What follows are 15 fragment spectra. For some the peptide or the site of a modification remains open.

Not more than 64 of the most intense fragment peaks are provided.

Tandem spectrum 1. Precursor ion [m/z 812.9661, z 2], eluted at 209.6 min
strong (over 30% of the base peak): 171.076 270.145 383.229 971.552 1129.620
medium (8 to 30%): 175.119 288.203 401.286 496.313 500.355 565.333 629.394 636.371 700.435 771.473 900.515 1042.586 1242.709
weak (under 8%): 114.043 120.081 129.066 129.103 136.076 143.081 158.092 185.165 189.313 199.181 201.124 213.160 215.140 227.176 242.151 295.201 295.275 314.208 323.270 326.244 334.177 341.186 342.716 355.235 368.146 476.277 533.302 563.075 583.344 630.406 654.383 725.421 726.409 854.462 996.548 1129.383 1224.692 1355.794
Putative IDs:
1) (+42.01)-QVLLSAAEAAEVILR: 0.99
PTMs: acetylation on the N-terminus
Calculated monoisotopic mass: 1623.9196 Da
Protein match: T-complex protein 1 subunit beta (CCT2, P78371)
Protein's organism: Homo sapiens
Measured neutral mass: 1623.918 Da
Residues whose order the peaks leave open: none
Identified fragments:
143.081: a1
158.092: y1-NH3
171.076: b1
175.119: y1
185.165: internal VL-CO
199.181: internal LL-CO
201.124: internal LS
213.160: internal VL
227.176: internal LL
242.151: a2
270.145: b2
288.203: y2
314.208: internal LLS
326.244: internal VLL
355.235: a3
383.229: b3
401.286: y3
496.313: b4
500.355: y4
565.333: b5-H2O
583.344: b5
629.394: y5
636.371: b6-H2O
654.383: b6
700.435: y6
725.421: b7
771.473: y7
854.462: b8
900.515: y8
971.552: y9
1042.586: y10
1129.620: y11
1224.692: y12-H2O
1242.709: y12
1355.794: y13

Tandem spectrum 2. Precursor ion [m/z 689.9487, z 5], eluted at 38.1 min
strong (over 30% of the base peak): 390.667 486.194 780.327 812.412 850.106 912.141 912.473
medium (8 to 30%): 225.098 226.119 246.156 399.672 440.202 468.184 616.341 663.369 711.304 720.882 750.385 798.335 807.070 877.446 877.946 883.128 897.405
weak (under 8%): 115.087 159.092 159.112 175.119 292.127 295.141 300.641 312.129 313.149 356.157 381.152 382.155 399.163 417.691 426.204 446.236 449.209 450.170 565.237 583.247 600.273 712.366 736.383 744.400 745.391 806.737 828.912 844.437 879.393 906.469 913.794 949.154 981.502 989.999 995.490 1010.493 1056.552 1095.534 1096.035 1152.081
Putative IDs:
1) SHSSSPQSVLWNRPQPSEDRLPSQQGLAEAR at M+1: 0.90
PTMs: none
Calculated monoisotopic mass: 3443.6930 Da
Protein match: Phosphatidylinositol-3,5-bisphosphate 3-phosphatase MTMR14 (MTMR14, Q8NCE2)
Protein's organism: Homo sapiens
Measured neutral mass: 3444.707 Da (M+1 peak)
Residues whose order the peaks leave open: S1-H2, P14-Q15, S17-E18, R20-L21, P22-Q24, G26-L27, A28-E29
Identified fragments:
159.092: Imm-W
175.119: y1
225.098: b2
226.119: internal PQ
246.156: y2
292.127: b6^2+
295.141: internal SPQ-H2O
312.129: b3
313.149: internal SPQ
356.157: b7^2+
381.152: b4-H2O
390.667: b8-H2O^2+
399.163: b4
399.672: b8^2+
440.202: b9-H2O^2+
446.236: y4
449.209: b9^2+
468.184: b5-H2O
486.194: b5
565.237: b6-H2O
583.247: b6
616.341: y6
663.369: y12^2+
711.304: b7
712.366: y19^3+
720.882: y13^2+
744.400: y7
750.385: y20^3+
780.327: b8-H2O
798.335: b8
812.412: y21^3+
828.912: y15^2+
850.106: y22^3+
877.446: y16^2+
877.946: y16^2+ isotope
879.393: b9-H2O
883.128: y23^3+
897.405: b9
912.141: y24^3+
912.473: y24^3+ isotope
989.999: y18^2+
1010.493: b10
1056.552: y10

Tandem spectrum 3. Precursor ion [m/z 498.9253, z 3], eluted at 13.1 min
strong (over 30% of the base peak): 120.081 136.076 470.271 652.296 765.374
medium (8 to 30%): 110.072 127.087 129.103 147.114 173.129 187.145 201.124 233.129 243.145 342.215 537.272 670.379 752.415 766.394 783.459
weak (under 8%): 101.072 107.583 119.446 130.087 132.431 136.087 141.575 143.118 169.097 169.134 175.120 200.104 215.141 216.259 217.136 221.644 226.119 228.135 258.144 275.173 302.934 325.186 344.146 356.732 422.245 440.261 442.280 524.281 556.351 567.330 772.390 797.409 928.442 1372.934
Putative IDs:
1) (+43.01)-AKVQPYLDDFQK: 0.99
PTMs: carbamylation on the N-terminus
Calculated monoisotopic mass: 1493.7514 Da
Protein match: Apolipoprotein A-I (APOA1, P02647)
Protein's organism: Homo sapiens
Measured neutral mass: 1493.754 Da
Residues whose order the peaks leave open: A1-K2
Identified fragments:
101.072: Imm-Q
120.081: Imm-F
129.103: y1-H2O
130.087: y1-NH3
136.076: Imm-Y
147.114: y1
226.119: b2-NH3
228.135: internal VQ
243.145: b2
258.144: y2-NH3
275.173: y2
325.186: b3-NH3
342.215: b3
344.146: internal LDD
422.245: y3
442.280: a4
470.271: b4
537.272: y4
567.330: b5
652.296: y5
765.374: y6
928.442: y7

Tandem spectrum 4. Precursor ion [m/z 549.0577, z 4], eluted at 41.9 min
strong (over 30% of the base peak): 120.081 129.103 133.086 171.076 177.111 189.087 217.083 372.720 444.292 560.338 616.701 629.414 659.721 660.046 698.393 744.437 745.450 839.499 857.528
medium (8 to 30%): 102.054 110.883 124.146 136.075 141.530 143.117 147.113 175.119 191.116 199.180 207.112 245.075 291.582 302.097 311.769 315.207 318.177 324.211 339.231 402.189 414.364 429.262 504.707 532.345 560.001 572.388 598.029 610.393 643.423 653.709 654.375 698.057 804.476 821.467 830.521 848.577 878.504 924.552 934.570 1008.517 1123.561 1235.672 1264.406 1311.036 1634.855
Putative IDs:
1) TDEGIAYRGLFIIDGKGVLR: 0.99
PTMs: none
Calculated monoisotopic mass: 2192.1954 Da
Protein match: Peroxiredoxin-2 (PRDX2, P32119)
Protein's organism: Homo sapiens
Measured neutral mass: 2192.202 Da
Residues whose order the peaks leave open: G4-I5, A6-F11, G17-L19
Identified fragments:
102.054: Imm-E
120.081: Imm-F
136.075: Imm-Y
175.119: y1
189.087: a2
217.083: b2
245.075: internal DE
302.097: internal DEG
315.207: y6^2+
324.211: y9^3+
372.720: y7^2+
429.262: y8^2+
444.292: y4
560.001: y15^3+
560.338: y15^3+ isotope
572.388: y5
616.701: y17^3+
629.414: y6
659.721: y18^3+
698.057: y19^3+
698.393: y19^3+ isotope
744.437: y7
839.499: y15^2+
857.528: y8
924.552: y17^2+

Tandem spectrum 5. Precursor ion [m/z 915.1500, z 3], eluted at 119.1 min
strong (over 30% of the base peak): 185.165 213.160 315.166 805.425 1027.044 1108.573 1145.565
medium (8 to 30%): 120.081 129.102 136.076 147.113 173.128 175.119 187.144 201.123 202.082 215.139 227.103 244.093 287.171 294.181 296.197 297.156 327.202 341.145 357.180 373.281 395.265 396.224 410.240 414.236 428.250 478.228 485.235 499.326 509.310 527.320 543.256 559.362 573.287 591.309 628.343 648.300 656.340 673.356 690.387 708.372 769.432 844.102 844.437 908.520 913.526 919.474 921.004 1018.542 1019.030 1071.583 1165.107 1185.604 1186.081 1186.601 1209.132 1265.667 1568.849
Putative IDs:
1) LVNSLYPDGSKPVKVPENPPSMVFK at M+1: 0.90
PTMs: none
Calculated monoisotopic mass: 2741.4462 Da
Protein match: Transgelin (TAGLN, Q01995)
Protein's organism: Homo sapiens
Measured neutral mass: 2742.428 Da (M+1 peak)
Residues whose order the peaks leave open: L1-V2, P7-D8, G9-K11, P12-V15, P16-E17, P20-V23
Identified fragments:
120.081: Imm-F
129.102: y1-H2O
136.076: Imm-Y
147.113: y1
173.128: internal SL-CO
185.165: a2
201.123: internal SL
202.082: internal NS
213.160: b2
227.103: internal PE
244.093: internal EN
294.181: y2
297.156: y5-H2O^2+
315.166: internal NSL
327.202: b3
341.145: internal PEN
396.224: b4-H2O
414.236: b4
478.228: internal NSLY
485.235: internal PDGSK
499.326: a5
509.310: b5-H2O
527.320: b5
573.287: y10^2+
673.356: b6-NH3
690.387: b6
708.372: y6
769.432: b7-H2O
805.425: y7
844.102: y23^3+
844.437: y23^3+ isotope
919.474: y8
921.004: y17^2+
1027.044: y19^2+
1108.573: y20^2+
1145.565: y10
1165.107: y21^2+
1265.667: y23^2+
1568.849: y14

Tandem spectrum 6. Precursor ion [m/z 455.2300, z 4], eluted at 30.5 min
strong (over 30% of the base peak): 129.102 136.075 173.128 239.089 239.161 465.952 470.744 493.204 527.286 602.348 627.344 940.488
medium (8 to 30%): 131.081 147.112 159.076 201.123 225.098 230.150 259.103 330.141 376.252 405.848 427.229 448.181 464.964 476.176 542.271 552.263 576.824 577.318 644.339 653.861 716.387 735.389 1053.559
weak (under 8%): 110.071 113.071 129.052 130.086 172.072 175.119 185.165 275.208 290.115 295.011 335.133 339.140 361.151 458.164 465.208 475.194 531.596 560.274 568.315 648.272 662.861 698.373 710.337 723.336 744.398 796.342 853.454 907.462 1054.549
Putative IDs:
1) ASGN(+0.98)YATVISHNPETKK: 0.75
2) ASGNYATVISHNPETKK at M+1: 0.25
The 1 Da shift has two readings: isotope or deamidation.
Protein match: Large ribosomal subunit protein uL2 (RPL8, P62917)
Protein's organism: Homo sapiens
Measured neutral mass: 1816.891 Da
Identified fragments for the first candidate:
110.071: Imm-H
129.102: y1-H2O
130.086: y1-NH3
131.081: a2
136.075: Imm-Y
147.112: y1
159.076: b2
173.128: internal TV-CO
201.123: internal TV
225.098: internal SH
230.150: internal TK
275.208: y2
339.140: internal SHN
376.252: y3
427.229: y7^2+
470.744: y8^2+
476.176: b5-H2O
527.286: y9^2+
568.315: y10-NH3^2+
576.824: y10^2+
602.348: y5
627.344: y11^2+
648.272: b7-H2O
653.861: y12-H2O^2+
662.861: y12^2+
698.373: y6-H2O
716.387: y6
735.389: y13-H2O^2+
744.398: y13^2+
853.454: y7
940.488: y8
1053.559: y9

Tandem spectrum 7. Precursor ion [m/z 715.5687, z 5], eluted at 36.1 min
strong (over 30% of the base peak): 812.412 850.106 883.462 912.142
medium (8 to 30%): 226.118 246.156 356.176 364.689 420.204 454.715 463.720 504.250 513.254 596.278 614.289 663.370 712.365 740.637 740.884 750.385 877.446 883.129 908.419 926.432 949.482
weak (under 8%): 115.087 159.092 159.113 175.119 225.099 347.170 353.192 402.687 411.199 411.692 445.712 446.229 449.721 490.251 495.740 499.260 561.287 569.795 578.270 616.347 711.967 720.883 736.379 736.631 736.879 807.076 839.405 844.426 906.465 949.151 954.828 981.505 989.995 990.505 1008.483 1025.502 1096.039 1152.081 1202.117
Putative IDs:
1) KSHSSSPQSVLWNRPQPSEDRLPSQQGLAEAR at M+1: 0.90
PTMs: none
Calculated monoisotopic mass: 3571.7880 Da
Protein match: Phosphatidylinositol-3,5-bisphosphate 3-phosphatase MTMR14 (MTMR14, Q8NCE2)
Protein's organism: Homo sapiens
Measured neutral mass: 3572.807 Da (M+1 peak)
Residues whose order the peaks leave open: K1-H3, P15-Q16, P17-E19, R21-Q26, G27-E30
Identified fragments:
159.092: Imm-W
175.119: y1
225.099: internal SH
226.118: internal PQ
246.156: y2
347.170: b7-H2O^2+
353.192: b3
356.176: b7^2+
411.199: b8-H2O^2+
411.692: b8-NH3^2+
420.204: b8^2+
454.715: b9-H2O^2+
463.720: b9^2+
504.250: b10-H2O^2+
513.254: b10^2+
561.287: b11-NH3^2+
569.795: b11^2+
596.278: b6-H2O
614.289: b6
616.347: y6
663.370: y12^2+
711.967: p-NH3^5+
712.365: y19^3+
720.883: y13^2+
750.385: y20^3+
812.412: y21^3+
839.405: b8
850.106: y22^3+
877.446: y16^2+
883.129: y23^3+
883.462: y23^3+ isotope
908.419: b9-H2O
912.142: y24^3+
926.432: b9
954.828: y25^3+
989.995: y18^2+
990.505: y18^2+ isotope
1008.483: b10-NH3
1025.502: b10

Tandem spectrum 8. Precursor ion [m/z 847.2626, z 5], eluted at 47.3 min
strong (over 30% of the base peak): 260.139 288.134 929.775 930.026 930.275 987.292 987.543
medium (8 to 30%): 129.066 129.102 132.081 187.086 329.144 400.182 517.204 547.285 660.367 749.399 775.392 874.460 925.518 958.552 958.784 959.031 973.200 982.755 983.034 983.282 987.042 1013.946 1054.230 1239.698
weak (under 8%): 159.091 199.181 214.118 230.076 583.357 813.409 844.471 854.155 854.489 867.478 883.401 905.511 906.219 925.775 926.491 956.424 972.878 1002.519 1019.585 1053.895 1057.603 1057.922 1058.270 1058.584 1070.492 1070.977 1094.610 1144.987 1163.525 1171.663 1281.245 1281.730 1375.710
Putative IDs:
1) TWNDPSVQQDIKFLPFKVVEKKTKPYIQVDIGGGQTK: 0.90
PTMs: none
Calculated monoisotopic mass: 4231.2681 Da
Protein match: Endoplasmic reticulum chaperone BiP (HSPA5, P11021)
Protein's organism: Homo sapiens
Measured neutral mass: 4231.277 Da
Residues whose order the peaks leave open: T1-W2, N3-D4, P5-V7, Q8-L14, P15-K17, V18-K24, P25-I27, G32-K37
Identified fragments:
129.102: y1-H2O
159.091: Imm-W
260.139: a2
288.134: b2
517.204: b4
547.285: y6
660.367: y7
775.392: y8
854.155: y23^3+
854.489: y23^3+ isotope
874.460: y9
987.042: y18-NH3^2+
1002.519: y10
1094.610: y20^2+
1144.987: y30^3+
1375.710: y13
Probable second peptide in the scan: VNDAIDFEDSNTYEIHVDVTDK (3+), giving b2 214.118, b3 329.144, b4 400.182, y7 813.409, y8 926.491

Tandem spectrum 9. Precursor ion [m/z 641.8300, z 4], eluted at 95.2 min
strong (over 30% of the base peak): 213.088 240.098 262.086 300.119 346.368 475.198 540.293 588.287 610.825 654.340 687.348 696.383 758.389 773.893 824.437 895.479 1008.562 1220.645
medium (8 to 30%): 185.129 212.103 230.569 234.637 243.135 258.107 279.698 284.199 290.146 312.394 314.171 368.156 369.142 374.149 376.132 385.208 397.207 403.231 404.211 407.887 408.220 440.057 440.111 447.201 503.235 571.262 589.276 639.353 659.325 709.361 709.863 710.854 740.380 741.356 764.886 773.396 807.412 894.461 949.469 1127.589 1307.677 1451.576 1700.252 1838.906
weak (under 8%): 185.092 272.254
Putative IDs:
1) TC(+57.02)NVLVALEQQSPDIAQGVHLDR at M+1: 0.80
Measured neutral mass: 2563.291 Da (M+1 peak)
Identified fragments:
185.092: internal SP
185.129: internal AL
213.088: internal PD
240.098: internal EQ-H2O
243.135: internal LE
258.107: internal EQ
262.086: b2
284.199: internal LVA
290.146: y2
300.119: internal SPD
314.171: internal ALE
374.149: internal C(+57.02)NV
376.132: b3
397.207: internal PDIA
403.231: y3
404.211: y7-NH3^2+
447.201: a4
475.198: b4
540.293: y4
571.262: b5-NH3
588.287: b5
610.825: y11^2+
639.353: y5
654.340: y12^2+
687.348: b6
696.383: y6
709.361: y13-H2O^2+
709.863: y13-NH3^2+
740.380: b7-H2O
741.356: b7-NH3
758.389: b7
773.396: y14-H2O^2+
773.893: y14-NH3^2+
807.412: y7-NH3
824.437: y7
894.461: y16-H2O^2+
895.479: y8
1008.562: y9
1220.645: y11
1307.677: y12

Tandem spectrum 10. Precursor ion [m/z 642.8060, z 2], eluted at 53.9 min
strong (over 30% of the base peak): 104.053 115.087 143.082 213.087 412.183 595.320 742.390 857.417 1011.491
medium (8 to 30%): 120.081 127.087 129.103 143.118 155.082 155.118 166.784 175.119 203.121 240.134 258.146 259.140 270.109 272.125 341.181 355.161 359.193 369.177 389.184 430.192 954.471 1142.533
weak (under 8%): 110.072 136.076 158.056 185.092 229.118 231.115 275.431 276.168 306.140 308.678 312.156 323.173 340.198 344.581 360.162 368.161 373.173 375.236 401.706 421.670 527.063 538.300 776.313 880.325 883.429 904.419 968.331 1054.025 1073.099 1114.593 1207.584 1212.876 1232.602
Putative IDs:
1) (+43.01)-VMGPDFGYVTR: 0.99
PTMs: carbamylation on the N-terminus
Calculated monoisotopic mass: 1283.5969 Da
Protein match: Protein-arginine deiminase type-4 (PADI4, Q9UM07)
Protein's organism: Homo sapiens
Measured neutral mass: 1283.597 Da
Residues whose order the peaks leave open: none
Identified fragments:
104.053: Imm-M
115.087: a1
120.081: Imm-F
127.087: internal GP-CO
136.076: Imm-Y
143.082: b1
155.082: internal GP
175.119: y1
185.092: internal PD-CO
213.087: internal PD
259.140: y2-NH3
270.109: internal GPD
276.168: y2
368.161: internal FGY
375.236: y3
538.300: y4
595.320: y5
742.390: y6
857.417: y7
954.471: y8
1011.491: y9
1142.533: y10

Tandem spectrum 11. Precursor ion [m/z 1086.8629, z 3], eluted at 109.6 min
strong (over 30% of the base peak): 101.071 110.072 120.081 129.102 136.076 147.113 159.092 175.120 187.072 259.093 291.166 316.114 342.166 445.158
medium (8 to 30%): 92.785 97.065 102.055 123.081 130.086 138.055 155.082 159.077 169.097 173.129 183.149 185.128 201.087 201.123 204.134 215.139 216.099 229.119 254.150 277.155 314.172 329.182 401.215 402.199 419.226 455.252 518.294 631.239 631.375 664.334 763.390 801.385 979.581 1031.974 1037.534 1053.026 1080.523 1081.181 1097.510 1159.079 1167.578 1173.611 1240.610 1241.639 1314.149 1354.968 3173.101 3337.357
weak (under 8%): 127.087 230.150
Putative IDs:
1) DAEEWFFTKTEELNREVATNSELVQSGK at M+1: 0.85
PTMs: none
Calculated monoisotopic mass: 3256.5524 Da
Protein match: Keratin, type I cytoskeletal 14 (KRT14, P02533)
Protein's organism: Homo sapiens
Measured neutral mass: 3257.567 Da (M+1 peak)
Residues whose order the peaks leave open: D1-A2, F6-E22
Identified fragments:
101.071: Imm-Q
102.055: Imm-E
120.081: Imm-F
129.102: y1-H2O
130.086: y1-NH3
147.113: y1
159.077: a2
159.092: Imm-W
187.072: b2
204.134: y2
291.166: y3
316.114: b3
401.215: y4-H2O
402.199: y4-NH3
419.226: y4
445.158: b4
518.294: y5
631.239: b5
631.375: y6
1080.523: p-H2O^3+

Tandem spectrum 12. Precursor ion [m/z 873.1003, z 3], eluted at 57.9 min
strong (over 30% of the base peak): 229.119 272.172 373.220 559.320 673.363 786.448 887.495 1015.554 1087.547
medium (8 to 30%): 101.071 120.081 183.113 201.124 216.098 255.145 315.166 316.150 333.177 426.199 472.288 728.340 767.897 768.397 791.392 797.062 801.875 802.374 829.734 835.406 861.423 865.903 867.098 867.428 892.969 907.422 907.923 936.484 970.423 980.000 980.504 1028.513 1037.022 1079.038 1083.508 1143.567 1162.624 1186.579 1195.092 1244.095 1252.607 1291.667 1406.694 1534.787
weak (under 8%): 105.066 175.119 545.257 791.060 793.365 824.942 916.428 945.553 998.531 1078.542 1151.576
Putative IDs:
1) IDSQTNSSHLKDEFQTLNSVTPR: 0.99
PTMs: none
Calculated monoisotopic mass: 2616.2780 Da
Protein match: Receptor-type tyrosine-protein phosphatase kappa (PTPRK, Q15262)
Protein's organism: Homo sapiens
Measured neutral mass: 2616.279 Da
Residues whose order the peaks leave open: none
Identified fragments:
101.071: Imm-Q
120.081: Imm-F
175.119: y1
201.124: a2
216.098: internal SQ
229.119: b2
255.145: y2-NH3
272.172: y2
315.166: internal LNS
316.150: b3
373.220: y3
426.199: b4-H2O
472.288: y4
545.257: b5
559.320: y5
673.363: y6
728.340: b13^2+
767.897: y13^2+
768.397: y13^2+ isotope
786.448: y7
793.365: b14-NH3^2+
797.062: y21^3+
801.875: b14^2+
802.374: b14^2+ isotope
835.406: y22^3+
865.903: b15^2+
867.098: p-H2O^3+
867.428: p-NH3^3+
887.495: y8
892.969: y15^2+
907.422: b16-H2O^2+
907.923: b16-H2O^2+ isotope
916.428: b16^2+
936.484: y16^2+
970.423: b9
980.000: y17^2+
980.504: y17^2+ isotope
998.531: y9-NH3
1015.554: y9
1028.513: y18-NH3^2+
1037.022: y18^2+
1078.542: y19-H2O^2+
1079.038: y19-NH3^2+
1083.508: b10
1087.547: y19^2+
1151.576: y20^2+
1162.624: y10
1186.579: y21-NH3^2+
1195.092: y21^2+
1244.095: y22-NH3^2+
1252.607: y22^2+
1291.667: y11
1406.694: y12
1534.787: y13

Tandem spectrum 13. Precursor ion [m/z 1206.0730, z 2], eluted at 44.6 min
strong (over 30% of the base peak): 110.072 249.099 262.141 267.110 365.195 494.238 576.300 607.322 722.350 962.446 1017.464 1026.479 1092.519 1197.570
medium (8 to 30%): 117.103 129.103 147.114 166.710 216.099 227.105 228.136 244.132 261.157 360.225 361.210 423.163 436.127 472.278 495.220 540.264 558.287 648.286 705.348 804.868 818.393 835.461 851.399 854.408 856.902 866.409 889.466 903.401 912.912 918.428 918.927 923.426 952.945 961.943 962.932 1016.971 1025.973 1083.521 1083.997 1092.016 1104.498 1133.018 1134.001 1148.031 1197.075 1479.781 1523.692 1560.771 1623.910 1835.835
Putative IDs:
1) VQHELDEAEERADIAESQVN(+0.98)K: 0.85
2) VQHELDEAEERADIAESQ(+0.98)VNK: 0.15
The doubt is over which residue is modified.
PTMs: deamidation on N20
Calculated monoisotopic mass: 2410.1248 Da
Measured neutral mass: 2410.131 Da
Residues whose order the peaks leave open: V1-Q2, A8-D13
Identified fragments for the first candidate:
110.072: Imm-H
129.103: y1-H2O
147.114: y1
216.099: internal SQ
228.136: b2
244.132: y2-H2O
249.099: internal HE-H2O
262.141: y2
267.110: internal HE
361.210: y3
365.195: b3
494.238: b4
495.220: internal HELD
558.287: y5-H2O
576.300: y5
607.322: b5
705.348: y6
722.350: b6
818.393: b14^2+
851.399: b7
889.466: y8
918.428: b16^2+
918.927: b16^2+ isotope
952.945: b17-H2O^2+
961.943: b17^2+
962.446: b17^2+ isotope
1016.971: b18-H2O^2+
1017.464: b18-NH3^2+
1025.973: b18^2+
1026.479: b18^2+ isotope
1083.997: y19-NH3^2+
1092.519: y19^2+
1133.018: b20^2+
1148.031: y20-NH3^2+
1197.075: p-H2O^2+
1197.570: p-NH3^2+
1560.771: y14
1835.835: b16

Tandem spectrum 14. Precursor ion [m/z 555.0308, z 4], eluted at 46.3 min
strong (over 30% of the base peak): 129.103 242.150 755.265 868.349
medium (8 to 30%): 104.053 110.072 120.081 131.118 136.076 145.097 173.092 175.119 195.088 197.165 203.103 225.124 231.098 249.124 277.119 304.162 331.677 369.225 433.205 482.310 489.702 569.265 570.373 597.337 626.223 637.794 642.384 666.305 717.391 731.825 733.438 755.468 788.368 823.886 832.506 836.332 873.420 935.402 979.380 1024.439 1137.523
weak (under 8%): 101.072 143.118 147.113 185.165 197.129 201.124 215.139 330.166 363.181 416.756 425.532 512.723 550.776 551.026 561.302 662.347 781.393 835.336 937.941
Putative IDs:
1) KITEVALMGHLSC(+57.02)DTKEER: 0.99
PTMs: carbamidomethylation on C13
Calculated monoisotopic mass: 2216.0929 Da
Protein match: Apolipoprotein B-100 (APOB, P04114)
Protein's organism: Homo sapiens
Measured neutral mass: 2216.094 Da
Residues whose order the peaks leave open: K1-T3, S12-D14
Identified fragments:
104.053: Imm-M
110.072: Imm-H
175.119: y1
304.162: y2
330.166: internal TEV
331.677: y5^2+
425.532: y10^3+
433.205: y3
512.723: y8^2+
550.776: p-NH3^4+
551.026: p-NH3^4+ isotope
561.302: y4
569.265: y9^2+
597.337: b11^2+
637.794: y10^2+
642.384: b6
662.347: y5
666.305: y11^2+
731.825: y12^2+
755.468: b7
788.368: y13^2+
823.886: y14^2+
873.420: y15^2+
937.941: y16^2+
1024.439: y8
1137.523: y9

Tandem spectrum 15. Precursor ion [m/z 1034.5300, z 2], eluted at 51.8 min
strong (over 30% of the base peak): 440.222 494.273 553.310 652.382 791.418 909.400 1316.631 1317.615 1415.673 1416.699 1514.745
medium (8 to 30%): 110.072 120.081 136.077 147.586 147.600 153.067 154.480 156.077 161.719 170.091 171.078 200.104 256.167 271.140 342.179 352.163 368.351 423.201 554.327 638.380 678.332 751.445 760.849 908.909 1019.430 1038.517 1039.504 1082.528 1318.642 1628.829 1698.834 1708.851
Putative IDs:
1) (+42.01)-GAQAAIVVYDITNTDTFAR: 0.90
PTMs: acetylation on the N-terminus
Calculated monoisotopic mass: 2067.0273 Da
Protein match: Ras-related protein Rab-5C (RAB5C, P51148)
Protein's organism: Homo sapiens
Measured neutral mass: 2067.045 Da
Residues whose order the peaks leave open: G1-A2, Q3-I6, Y9-D10, I11-D15, T16-R19
Identified fragments:
120.081: Imm-F
136.077: Imm-Y
153.067: b2-H2O
171.078: b2
256.167: internal AAI
271.140: a3
342.179: internal AQAA
352.163: b4-H2O
423.201: b5-H2O
494.273: y4
1038.517: y9
1316.631: y11
1415.673: y12
1514.745: y13

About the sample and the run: The sample was obtained from Homo sapiens. Protease used: trypsin. Fragmentation | HCD.